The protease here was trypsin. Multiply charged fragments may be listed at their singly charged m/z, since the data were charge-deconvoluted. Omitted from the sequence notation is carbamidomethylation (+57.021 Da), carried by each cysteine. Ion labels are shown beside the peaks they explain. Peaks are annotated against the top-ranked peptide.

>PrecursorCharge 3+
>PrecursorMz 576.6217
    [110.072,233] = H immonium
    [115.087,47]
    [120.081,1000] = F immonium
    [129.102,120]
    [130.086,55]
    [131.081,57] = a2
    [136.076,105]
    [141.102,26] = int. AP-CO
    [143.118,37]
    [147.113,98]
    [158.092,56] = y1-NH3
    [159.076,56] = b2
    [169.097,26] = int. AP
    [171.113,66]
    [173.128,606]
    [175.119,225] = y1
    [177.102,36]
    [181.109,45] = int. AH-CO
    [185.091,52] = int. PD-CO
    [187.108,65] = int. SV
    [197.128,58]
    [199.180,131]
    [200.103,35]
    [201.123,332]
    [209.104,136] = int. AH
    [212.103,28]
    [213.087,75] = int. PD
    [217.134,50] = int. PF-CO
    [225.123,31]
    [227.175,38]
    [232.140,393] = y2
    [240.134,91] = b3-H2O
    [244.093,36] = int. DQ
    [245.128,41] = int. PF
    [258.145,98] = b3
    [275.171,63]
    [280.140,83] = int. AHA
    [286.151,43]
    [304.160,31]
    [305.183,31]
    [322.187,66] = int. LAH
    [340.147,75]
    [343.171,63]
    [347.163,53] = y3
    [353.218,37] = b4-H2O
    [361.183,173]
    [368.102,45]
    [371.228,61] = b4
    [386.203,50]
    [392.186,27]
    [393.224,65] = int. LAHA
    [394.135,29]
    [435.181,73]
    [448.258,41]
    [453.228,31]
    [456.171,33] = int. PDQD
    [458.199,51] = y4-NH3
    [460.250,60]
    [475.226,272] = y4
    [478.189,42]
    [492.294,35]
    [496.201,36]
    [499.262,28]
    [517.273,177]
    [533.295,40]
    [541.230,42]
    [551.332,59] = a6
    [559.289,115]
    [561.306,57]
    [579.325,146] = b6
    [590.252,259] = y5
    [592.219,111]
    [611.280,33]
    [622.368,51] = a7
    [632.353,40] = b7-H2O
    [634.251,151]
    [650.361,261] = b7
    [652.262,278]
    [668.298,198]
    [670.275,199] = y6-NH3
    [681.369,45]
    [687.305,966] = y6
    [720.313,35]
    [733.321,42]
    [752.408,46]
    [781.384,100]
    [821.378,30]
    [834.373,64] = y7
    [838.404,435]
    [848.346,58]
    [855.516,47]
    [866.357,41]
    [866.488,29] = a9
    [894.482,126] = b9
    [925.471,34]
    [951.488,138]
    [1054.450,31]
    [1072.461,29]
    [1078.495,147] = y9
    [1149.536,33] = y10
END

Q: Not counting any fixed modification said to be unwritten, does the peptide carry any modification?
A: No modification to report.

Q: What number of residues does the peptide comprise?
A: It has 16 residues.

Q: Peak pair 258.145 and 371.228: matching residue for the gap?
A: The separation is 113.083, consistent with leucine or isoleucine (L/I) at residue mass 113.084.

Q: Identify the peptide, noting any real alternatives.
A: ASVLAHAPFFPDQDGR
Confidence in the match: high, 99%

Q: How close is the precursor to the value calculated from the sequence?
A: Theoretical m/z = 576.6215, thus error = +0.3 ppm.

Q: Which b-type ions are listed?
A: b2, b3, b4, b6, b7 and b9.

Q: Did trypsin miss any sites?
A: Zero missed sites.